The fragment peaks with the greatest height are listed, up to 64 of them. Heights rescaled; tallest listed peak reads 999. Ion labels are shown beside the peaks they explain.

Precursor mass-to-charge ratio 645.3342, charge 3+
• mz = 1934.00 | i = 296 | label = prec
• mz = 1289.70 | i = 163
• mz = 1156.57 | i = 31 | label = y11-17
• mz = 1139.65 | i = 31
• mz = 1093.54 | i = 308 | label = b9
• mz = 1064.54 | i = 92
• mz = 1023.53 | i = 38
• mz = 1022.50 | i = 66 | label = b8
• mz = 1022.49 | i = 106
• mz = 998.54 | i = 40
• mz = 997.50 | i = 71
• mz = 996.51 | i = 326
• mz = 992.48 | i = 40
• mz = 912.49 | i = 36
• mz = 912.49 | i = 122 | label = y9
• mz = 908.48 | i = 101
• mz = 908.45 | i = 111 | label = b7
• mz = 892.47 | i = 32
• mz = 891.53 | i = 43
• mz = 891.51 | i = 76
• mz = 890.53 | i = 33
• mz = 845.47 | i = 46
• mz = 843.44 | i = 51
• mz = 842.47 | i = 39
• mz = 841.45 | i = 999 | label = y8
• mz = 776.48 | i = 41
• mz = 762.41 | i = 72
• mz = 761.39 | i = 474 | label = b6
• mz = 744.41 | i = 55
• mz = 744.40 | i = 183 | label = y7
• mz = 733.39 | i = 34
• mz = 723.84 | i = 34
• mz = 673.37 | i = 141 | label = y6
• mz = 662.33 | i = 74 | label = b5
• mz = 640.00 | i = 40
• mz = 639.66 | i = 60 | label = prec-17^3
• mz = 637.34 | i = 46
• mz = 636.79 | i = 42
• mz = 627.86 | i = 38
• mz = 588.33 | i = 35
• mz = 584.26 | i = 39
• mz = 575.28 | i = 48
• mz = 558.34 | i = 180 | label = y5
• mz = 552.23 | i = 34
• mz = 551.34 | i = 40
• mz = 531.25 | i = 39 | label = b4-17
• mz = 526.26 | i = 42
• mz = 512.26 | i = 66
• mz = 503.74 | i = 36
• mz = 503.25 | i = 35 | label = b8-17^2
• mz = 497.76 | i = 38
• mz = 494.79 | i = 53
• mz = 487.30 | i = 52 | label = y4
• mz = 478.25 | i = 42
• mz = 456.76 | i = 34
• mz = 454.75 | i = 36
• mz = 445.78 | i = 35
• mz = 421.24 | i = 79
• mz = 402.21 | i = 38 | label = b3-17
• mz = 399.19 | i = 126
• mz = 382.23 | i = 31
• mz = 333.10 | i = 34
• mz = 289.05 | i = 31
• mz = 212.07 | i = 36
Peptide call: VRYENVFNAPADAPSKR (prob. 0.99)
Theoretical neutral mass: 1932.9806 Da
Cleavages seen: 9 of 16
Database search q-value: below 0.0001
Residues the ladder does not order: V1-N5, P14-R17

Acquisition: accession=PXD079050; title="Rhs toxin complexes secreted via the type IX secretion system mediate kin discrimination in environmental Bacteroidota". The sample was sourced from Chryseobacterium nematophagum. The sample: material: culture supernatant (secreted proteins); genotype: wild type; time: overnight culture; extract: TCA precipitation. The proteins underwent trypsin digestion. Data were collected on timsTOF HT.